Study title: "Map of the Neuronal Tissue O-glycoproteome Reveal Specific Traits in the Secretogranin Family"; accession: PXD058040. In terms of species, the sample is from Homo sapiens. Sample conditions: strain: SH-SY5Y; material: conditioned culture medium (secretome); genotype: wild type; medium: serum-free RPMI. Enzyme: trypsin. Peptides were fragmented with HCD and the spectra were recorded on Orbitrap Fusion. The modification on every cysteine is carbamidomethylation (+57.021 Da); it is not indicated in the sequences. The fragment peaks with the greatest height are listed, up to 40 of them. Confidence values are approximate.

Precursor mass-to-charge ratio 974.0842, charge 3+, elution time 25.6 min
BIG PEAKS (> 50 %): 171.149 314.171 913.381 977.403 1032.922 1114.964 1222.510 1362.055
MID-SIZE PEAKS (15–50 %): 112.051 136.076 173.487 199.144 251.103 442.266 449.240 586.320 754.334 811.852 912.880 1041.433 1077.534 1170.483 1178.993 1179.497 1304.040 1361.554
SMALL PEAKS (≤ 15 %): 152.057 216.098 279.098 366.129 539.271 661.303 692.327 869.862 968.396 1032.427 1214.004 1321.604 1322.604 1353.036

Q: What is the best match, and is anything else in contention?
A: VVDYSQFQESDDADEDYGRDSGPPTK
Match confidence: 0.99
Alternative assignments: none

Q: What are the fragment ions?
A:
442.27	y4
586.32	y6
1077.53	y10
539.27	y10^2
1321.60	y12
661.30	y12^2
754.33	y14^2
811.85	y15^2
912.88	y17^2
977.40	y18^2
1041.43	y19^2
1114.96	y20^2
1178.99	y21^2
1222.51	y22^2
1304.04	y23^2
1361.55	y24^2
199.14	b2
314.17	b3
692.33	b6
1032.43	y19-H2O^2
1032.92	y19-NH3^2
1170.48	y21-NH3^2
1214.00	y22-NH3^2
1353.04	y24-NH3^2
171.15	a2
216.10	internal SQ
251.10	internal YS
279.10	internal DY
366.13	internal DYS
136.08	imm. Y
913.38	y17^2 iso1
1179.50	y21^2 iso1
1322.60	y12 iso1
1362.06	y24^2 iso1

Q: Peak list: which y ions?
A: y4, y6, y10, y12, y14, y15, y17, y18, y19, y20, y21, y22, y23 and y24.

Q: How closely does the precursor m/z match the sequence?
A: The computed m/z is 974.0846; the error is therefore -0.4 ppm.